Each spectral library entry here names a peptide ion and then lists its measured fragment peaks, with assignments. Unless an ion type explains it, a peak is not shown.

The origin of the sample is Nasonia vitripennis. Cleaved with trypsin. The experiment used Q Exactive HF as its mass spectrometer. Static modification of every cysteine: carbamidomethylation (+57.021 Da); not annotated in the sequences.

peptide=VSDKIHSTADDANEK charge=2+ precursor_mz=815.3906
(129.102, 49) y1-18
(147.112, 16) y1
(244.129, 23) internal DK
(258.144, 8) y2-18
(276.154, 16) y2
(390.197, 16) y3
(430.232, 28) b4
(461.235, 34) y4
(525.304, 27) b5-18
(543.313, 58) b5
(576.265, 25) y5
(652.375, 12) a6
(664.818, 24) y12^2
(680.373, 30) b6
(691.285, 8) y6
(722.335, 19) y13^2
(742.334, 8) b14^2
(750.375, 6) b7-17
(756.853, 5) y14-18^2
(762.332, 15) y7
(765.851, 16) y14^2
(766.347, 19) y14^2 isotope
(767.392, 6) b7
(806.384, 39) p-18^2
(863.378, 24) y8
(950.409, 61) y9
(1054.498, 19) b10
(1069.443, 8) y10-18
(1070.449, 12) y10-17
(1087.466, 100) y10
(1169.537, 17) b11
(1200.558, 29) y11
(1240.589, 7) b12
(1354.615, 8) b13
(1483.662, 5) b14
How sure: 99%

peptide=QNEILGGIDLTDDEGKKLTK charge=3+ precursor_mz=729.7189
(215.138, 13) internal LT
(225.098, 10) b2-18
(226.082, 20) b2-17
(243.106, 15) b2
(243.132, 13) internal EI
(248.160, 14) y2
(343.161, 15) internal GGID
(354.139, 12) b3-18
(355.123, 56) b3-17
(372.150, 19) b3
(467.225, 10) b4-18
(468.208, 29) b4-17
(624.351, 13) y11^2
(674.460, 11) y6
(681.859, 14) y12^2
(723.720, 46) p-18^3
(766.912, 13) y14^2
(786.420, 16) y15-18^2
(795.422, 100) y15^2
(803.507, 11) y7
(843.457, 12) y16-17^2
(851.964, 74) y16^2
(908.505, 18) y17^2
(918.530, 14) y8
(922.463, 18) b9-18
(973.037, 11) y18^2
(1033.554, 19) y9
(1134.600, 30) y10
(1362.709, 16) y12
How sure: 99%

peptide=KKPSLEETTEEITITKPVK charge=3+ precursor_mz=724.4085
(257.196, 31) b2
(343.233, 44) y3
(427.217, 11) internal PSLE
(471.327, 13) y4
(556.260, 11) internal PSLEE
(572.370, 31) y5
(636.818, 31) b11^2
(685.462, 29) y6
(693.363, 12) b12^2
(786.508, 79) y7
(899.594, 25) y8
(949.011, 12) y17-18^2
(958.015, 100) y17^2
(1028.642, 19) y9
(1157.665, 11) y10
(1272.634, 22) b11
How sure: 99%